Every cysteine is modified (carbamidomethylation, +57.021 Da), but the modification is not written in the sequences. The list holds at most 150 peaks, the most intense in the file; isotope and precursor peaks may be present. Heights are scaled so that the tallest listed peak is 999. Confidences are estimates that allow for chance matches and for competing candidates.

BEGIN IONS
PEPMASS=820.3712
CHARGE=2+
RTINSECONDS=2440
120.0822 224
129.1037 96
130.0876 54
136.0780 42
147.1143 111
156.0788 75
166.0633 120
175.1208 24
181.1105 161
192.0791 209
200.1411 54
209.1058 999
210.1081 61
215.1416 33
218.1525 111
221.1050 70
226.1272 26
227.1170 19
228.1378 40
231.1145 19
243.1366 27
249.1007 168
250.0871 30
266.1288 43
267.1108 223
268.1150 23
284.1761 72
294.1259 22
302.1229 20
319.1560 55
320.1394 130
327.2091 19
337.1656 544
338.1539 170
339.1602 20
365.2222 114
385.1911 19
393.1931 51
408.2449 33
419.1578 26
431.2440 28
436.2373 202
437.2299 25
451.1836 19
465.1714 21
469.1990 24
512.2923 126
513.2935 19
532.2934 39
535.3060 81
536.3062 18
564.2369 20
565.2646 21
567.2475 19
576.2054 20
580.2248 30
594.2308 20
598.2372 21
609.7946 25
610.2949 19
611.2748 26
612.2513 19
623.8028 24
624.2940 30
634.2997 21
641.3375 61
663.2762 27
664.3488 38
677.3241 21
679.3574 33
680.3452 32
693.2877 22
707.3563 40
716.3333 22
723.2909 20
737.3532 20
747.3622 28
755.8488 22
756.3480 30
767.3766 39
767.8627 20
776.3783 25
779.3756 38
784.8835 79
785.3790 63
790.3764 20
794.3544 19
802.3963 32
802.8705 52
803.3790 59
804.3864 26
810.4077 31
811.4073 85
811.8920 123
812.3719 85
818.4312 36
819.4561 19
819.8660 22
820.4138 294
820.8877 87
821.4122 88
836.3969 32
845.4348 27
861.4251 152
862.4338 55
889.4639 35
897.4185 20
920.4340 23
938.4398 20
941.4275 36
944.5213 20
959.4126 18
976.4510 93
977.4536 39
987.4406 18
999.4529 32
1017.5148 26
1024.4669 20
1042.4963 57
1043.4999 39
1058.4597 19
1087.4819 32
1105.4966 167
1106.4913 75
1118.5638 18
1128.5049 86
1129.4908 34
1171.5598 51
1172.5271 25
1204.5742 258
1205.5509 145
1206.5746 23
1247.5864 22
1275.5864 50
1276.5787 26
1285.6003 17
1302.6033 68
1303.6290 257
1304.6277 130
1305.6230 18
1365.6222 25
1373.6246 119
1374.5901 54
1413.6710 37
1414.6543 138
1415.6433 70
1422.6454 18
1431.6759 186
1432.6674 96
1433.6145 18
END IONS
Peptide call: EHAMETMMFTFHK, probability 99%
Formula: C72H106N18O20S3 | Calculated monoisotopic mass: 1638.6993 Da | Precursor mass error: +17.4 ppm | Protein: Protein S100-A10 (S100A10, P60903) | Neutral mass: 1638.728 Da | Specificity: one end was not made by the enzyme
Assigned peaks:
imm F: 120.0822
y1-H2O: 129.1037
y1-NH3: 130.0876
y1: 147.1143
b2-H2O: 249.1007
b2: 267.1108
b2 M+1: 268.1150
y2: 284.1761
b3-H2O: 320.1394
b3: 338.1539
b3 M+1: 339.1602
y3: 431.2440
b4-H2O: 451.1836
b4: 469.1990
y4: 532.2934
b5-H2O: 580.2248
b5: 598.2372
y5: 679.3574
y12(2+): 755.8488
y12(2+) M+1: 756.3480
y6: 810.4077
y8-H2O: 1024.4669
y8: 1042.4963
y8 M+1: 1043.4999
y9: 1171.5598
y10: 1302.6033
y11: 1373.6246

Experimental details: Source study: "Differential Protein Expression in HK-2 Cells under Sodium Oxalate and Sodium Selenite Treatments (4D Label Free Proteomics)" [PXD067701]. Taxon: Homo sapiens. Experimental condition: strain: HK-2; material: cells. The sample was digested using trypsin. Instrument: Q Exactive (fragmentation by HCD).